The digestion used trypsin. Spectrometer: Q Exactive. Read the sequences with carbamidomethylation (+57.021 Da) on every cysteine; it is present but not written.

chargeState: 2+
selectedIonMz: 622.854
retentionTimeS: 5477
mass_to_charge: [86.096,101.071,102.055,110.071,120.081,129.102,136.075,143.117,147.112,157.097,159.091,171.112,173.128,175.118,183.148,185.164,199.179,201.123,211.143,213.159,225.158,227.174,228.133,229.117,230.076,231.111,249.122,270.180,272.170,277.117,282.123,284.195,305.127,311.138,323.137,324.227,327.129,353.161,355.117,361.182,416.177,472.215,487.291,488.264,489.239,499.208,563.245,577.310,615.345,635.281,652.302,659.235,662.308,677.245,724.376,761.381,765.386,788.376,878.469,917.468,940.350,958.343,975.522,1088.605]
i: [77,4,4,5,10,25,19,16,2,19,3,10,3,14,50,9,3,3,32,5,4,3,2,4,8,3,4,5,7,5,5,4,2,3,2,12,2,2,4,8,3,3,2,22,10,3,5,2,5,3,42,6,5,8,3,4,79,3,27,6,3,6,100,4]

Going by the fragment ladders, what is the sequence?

At charge 2+, a precursor m/z of 622.854 gives a neutral mass of 1243.693 Da.

y-ion ladder, read starting at the C-terminus, from H2O plus a proton (19.018):
y1 175.118: +156.100 = R
y(n) 361.182: +186.064 = a gap that may be W, or A + D, or E + G (this step gives no order)
y(n) 489.239: +128.057 = Q
y(n) 652.302: +163.063 = Y
y(n) 765.386: +113.084 = L/I
y(n) 878.469: +113.083 = L/I
y(n) 975.522: +97.053 = P
y(n) 1088.605: +113.083 = L/I
MH+ - last y ion: 156.10 = a gap that may be R, or G + V (this step gives no order)

b-ion series, N-terminus onward, starting at 1.007 (a proton):
b(n) 157.097: +156.090 = a gap that may be R, or G + V (this step gives no order)
b(n) 270.180: +113.083 = L/I

Combined: <gap 156.090>LPLLYQ<gap 186.064>R. These steps give only the mass of each gap. Read L as L or I.

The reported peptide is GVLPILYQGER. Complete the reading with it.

Gap 156.090 -> GV (156.090)
Gap 186.064 -> GE (186.064)
The whole peptide comes to 1243.692 Da, against 1243.693 measured.

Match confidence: high
Peak assignments:
- y8, 975.522
- y6, 765.386
- L/I immonium, 86.096
- int. LP-CO, 183.148
- y5, 652.302
- int. LP, 211.143
- y7, 878.469
- a2, 129.102
- y8++, 488.264
- b2, 157.097
- Y immonium, 136.075
- y1, 175.118
- int. LPI, 324.227
- y4, 489.239
- int. VL-CO, 185.164
- y3, 361.182
- b3, 270.180
- int. VL, 213.159
- int. PILYQ, 615.345
- y9, 1088.605
- E immonium, 102.055
- Q immonium, 101.071
- int. IL-CO, 199.179
- y5-NH3, 635.281
- y4-NH3, 472.215
- int. IL, 227.174
- int. PILY, 487.291